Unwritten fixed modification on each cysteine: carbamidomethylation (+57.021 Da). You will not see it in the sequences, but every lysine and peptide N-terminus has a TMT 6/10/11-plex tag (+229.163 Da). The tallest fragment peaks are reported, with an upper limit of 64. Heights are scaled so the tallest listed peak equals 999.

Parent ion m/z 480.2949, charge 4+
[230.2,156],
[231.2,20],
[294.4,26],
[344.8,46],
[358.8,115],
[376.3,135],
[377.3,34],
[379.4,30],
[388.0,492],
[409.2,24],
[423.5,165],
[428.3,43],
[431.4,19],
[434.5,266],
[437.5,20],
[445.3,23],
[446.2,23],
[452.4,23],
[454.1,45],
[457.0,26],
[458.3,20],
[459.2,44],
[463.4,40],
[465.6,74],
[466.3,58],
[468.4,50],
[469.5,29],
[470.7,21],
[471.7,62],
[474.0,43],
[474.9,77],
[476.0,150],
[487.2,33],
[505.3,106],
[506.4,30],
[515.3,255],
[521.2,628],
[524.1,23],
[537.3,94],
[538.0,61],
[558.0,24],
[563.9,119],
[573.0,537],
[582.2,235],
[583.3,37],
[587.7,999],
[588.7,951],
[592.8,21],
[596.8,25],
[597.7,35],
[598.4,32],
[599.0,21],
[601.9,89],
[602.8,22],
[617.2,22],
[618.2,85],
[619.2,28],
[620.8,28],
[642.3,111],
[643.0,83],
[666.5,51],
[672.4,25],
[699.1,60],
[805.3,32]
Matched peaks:
mz,ion
376.3,y1 +K
505.3,y2 +E
618.2,y3 +L
388.0,y4^2 +R
537.3,y7^2 +LAD
601.9,y8^2 +E
666.5,y9^2 +E
587.7,b1 +K
423.5,b3^2 +EE
573.0,b6^2 +LAD
434.5,b7^3 +R
563.9,b6-18^2
358.8,b2^2 or y7^3
515.3,b5^2 or b9^3
476.0,p-18^4
377.3,y1 M+1
506.4,y2 M+1
619.2,y3 M+1
Best candidate: KEELADRLEK (prob. 0.99)
PTMs: only the fixed ones
Chemical formula: C76[13C]12H151N18[15N]3O25
Explained intensity: 51%
Backbone bonds with an ion: 7 of 9
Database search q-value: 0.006
From protein: S phase cyclin A-associated protein in the ER (Scaper, F8VQ70)
Location: 424-433
Taxon: Mus musculus
Precursor neutral mass: 1917.150 Da
Residues the ladder does not order: L4-D6

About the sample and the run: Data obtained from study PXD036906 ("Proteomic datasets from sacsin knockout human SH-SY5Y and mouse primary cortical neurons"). Species of origin: Mus musculus. The proteins underwent trypsin digestion. Fragmentation technique: CID. Expect fragment mass errors of up to 0.5 m/z.